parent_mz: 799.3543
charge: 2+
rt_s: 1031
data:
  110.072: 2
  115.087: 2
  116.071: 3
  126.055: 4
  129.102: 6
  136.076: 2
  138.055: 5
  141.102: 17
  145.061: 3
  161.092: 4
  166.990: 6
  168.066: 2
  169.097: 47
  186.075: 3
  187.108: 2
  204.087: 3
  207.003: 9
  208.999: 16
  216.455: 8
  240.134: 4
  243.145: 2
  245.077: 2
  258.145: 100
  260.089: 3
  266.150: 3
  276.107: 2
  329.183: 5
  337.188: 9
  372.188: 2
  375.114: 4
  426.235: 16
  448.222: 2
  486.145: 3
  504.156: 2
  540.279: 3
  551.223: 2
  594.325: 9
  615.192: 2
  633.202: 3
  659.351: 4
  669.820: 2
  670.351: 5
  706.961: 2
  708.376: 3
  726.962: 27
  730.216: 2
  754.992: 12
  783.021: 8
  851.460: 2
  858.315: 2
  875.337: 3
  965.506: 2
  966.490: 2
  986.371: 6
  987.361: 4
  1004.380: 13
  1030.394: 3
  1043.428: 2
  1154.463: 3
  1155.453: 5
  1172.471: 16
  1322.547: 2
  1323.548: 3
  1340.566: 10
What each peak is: int. PA-28 = 141.102, b2 = 145.061, y2 = 161.092, int. PA = 169.097, y3-18 = 240.134, int. NK = 243.145, int. DE = 245.077, y3 = 258.145, b3 = 260.089, int. PAP = 266.150, y4 = 329.183, int. PAPA = 337.188, int. ENK = 372.188, b4 = 375.114, y5 = 426.235, b5-18 = 486.145, b5 = 504.156, b10(2+) = 551.223, y7 = 594.325, b6-18 = 615.192, b6 = 633.202, y13(2+) = 669.820, b7-17 = 730.216, y9 = 851.460, b8-17 = 858.315, b8 = 875.337, y10 = 965.506, b9-18 = 986.371, b9-17 = 987.361, b9 = 1004.380, b11-18 = 1154.463, b11-17 = 1155.453, b11 = 1172.471, b13-18 = 1322.547, b13-17 = 1323.548, b13 = 1340.566
Peptide call: SGDDEENKEPAPAPAA
Confidence in the match: 99%
Precursor mass error: +2.3 ppm
Backbone bonds with an ion: 13 of 15
Protein's organism: Hermetia illucens
Order not shown by the fragments: S1-G2

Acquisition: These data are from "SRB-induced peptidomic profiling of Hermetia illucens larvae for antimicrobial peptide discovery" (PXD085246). Source organism: Hermetia illucens. Sample details: material: whole larvae; time: fifth-instar larvae, 24 h after challenge; treatment: untreated control; extract: 8 M urea lysate, ultrafiltration filtrate (peptides). No digest: the peptides were measured without adding a protease. Recorded with HCD fragmentation (instrument: Q Exactive HF-X).